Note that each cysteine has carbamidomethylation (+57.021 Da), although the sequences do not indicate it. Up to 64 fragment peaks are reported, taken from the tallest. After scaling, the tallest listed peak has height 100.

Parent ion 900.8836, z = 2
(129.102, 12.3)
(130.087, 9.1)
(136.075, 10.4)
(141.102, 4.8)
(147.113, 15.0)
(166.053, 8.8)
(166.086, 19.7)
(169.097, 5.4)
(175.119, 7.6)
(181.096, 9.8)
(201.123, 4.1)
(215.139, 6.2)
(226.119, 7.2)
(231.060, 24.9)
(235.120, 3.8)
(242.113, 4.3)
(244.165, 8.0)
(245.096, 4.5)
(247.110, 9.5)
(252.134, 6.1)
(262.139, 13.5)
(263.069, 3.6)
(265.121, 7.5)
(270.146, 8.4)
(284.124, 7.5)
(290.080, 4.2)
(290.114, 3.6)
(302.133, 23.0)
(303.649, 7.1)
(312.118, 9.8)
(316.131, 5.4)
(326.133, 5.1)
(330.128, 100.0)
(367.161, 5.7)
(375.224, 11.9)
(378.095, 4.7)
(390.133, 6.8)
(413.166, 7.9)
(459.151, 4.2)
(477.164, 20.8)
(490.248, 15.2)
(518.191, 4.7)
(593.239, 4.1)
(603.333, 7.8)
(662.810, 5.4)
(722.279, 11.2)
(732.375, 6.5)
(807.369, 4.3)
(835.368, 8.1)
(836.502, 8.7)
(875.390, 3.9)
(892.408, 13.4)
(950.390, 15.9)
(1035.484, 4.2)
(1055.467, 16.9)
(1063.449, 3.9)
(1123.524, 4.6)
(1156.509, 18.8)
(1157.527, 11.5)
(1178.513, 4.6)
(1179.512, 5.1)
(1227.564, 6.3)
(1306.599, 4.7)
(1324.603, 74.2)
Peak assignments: y1-H2O at 129.102 | y1-NH3 at 130.087 | immonium Y at 136.075 | int(PA-CO) at 141.102 | y1 at 147.113 | int(PA) at 169.097 | b2 at 231.060 | int(M[Oxidation]P) at 245.096 | int(VM[Oxidation]) at 247.110 | int(PAT-H2O) at 252.134 | y2 at 262.139 | int(PAT) at 270.146 | int(CE) at 290.080 | a3 at 302.133 | b3-H2O at 312.118 | int(M[Oxidation]PA) at 316.131 | b3 at 330.128 | y3 at 375.224 | b4-CH4SO at 413.166 | b4-H2O at 459.151 | b4 at 477.164 | y4 at 490.248 | int(CEID) at 518.191 | int(PATYC) at 593.239 | y5 at 603.333 | y11^2 at 662.810 | int(PATYCE) at 722.279 | y6 at 732.375 | y7 at 892.408 | y8 at 1055.467 | y9 at 1156.509 | y11-H2O at 1306.599 | y11 at 1324.603
Suggested sequence: DDVM[Oxidation]PATYCEIDLDK
Certainty: 99%
Mods: oxidation on M4
Elemental formula: C75H117N17O30S2
Monoisotopic mass: 1799.7594 Da
Error: -3.7 ppm
Explained intensity: 70%
Taxon: Homo sapiens
Precursor neutral mass: 1799.753 Da
Order taken from the database: P5-A6

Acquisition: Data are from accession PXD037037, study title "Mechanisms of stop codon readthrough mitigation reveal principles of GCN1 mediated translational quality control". Species listed for the study: Caenorhabditis elegans and Homo sapiens. Proteins were subjected to digestion with trypsin. The fragmentation method was HCD, and the measurements were made on Q Exactive HF.